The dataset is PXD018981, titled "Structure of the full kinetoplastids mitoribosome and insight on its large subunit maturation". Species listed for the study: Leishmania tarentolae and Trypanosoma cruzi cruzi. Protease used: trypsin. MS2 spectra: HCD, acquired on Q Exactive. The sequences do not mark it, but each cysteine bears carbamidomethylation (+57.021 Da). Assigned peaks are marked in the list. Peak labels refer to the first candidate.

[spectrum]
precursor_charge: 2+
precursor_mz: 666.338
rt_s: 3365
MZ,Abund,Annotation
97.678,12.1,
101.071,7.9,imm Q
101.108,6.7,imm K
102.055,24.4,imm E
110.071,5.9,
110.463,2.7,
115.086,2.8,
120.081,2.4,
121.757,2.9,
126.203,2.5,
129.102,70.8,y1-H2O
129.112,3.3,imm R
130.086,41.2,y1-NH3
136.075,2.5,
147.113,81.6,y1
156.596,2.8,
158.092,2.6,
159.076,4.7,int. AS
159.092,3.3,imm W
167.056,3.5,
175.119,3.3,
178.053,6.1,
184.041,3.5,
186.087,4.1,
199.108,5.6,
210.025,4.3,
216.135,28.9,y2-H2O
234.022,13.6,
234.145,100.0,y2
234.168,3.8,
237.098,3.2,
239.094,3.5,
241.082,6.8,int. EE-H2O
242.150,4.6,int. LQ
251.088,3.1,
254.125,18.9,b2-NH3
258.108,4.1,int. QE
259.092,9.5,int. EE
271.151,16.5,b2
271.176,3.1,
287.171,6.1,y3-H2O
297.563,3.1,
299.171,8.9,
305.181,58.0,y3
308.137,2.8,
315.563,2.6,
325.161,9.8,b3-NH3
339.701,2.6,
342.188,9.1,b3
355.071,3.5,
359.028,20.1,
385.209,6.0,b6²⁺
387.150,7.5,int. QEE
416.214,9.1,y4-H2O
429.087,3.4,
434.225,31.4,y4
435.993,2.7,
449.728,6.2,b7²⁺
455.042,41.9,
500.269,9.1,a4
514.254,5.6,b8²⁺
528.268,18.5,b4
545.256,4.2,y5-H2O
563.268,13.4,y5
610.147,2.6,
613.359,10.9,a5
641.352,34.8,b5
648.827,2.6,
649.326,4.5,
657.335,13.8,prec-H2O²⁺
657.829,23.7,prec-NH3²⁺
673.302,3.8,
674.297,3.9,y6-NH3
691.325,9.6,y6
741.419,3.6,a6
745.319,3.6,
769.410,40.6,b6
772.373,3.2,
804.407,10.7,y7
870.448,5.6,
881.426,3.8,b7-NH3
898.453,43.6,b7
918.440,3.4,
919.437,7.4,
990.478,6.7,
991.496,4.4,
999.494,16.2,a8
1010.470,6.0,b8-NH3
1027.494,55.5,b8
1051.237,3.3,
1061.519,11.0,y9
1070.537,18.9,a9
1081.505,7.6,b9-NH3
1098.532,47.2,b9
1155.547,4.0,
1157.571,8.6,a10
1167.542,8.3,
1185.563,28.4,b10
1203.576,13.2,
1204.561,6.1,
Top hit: NRAWLQEEASK
Posterior probability: 0.99
Intensity explained: 79% | Bonds covered: 9 of 10 | Protein's organism: Leishmania tarentolae | Measured neutral mass: 1330.661 Da | Residues whose order the peaks leave open: N1-R2